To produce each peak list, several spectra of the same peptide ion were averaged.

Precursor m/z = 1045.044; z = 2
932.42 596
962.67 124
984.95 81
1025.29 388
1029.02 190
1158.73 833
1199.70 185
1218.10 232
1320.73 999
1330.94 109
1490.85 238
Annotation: 1320.73 (y12+) | 1490.85 (y14+) | 932.42 (b8+) | 1199.70 (b11+)
What it could be: {"[+28.0313]-QISELGIYPAVDPLDSTSR": "60%"}

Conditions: This sample is of Arabidopsis thaliana origin. Ion dissociation was performed by CID. The fragment scans are low resolution (about ±0.5 m/z).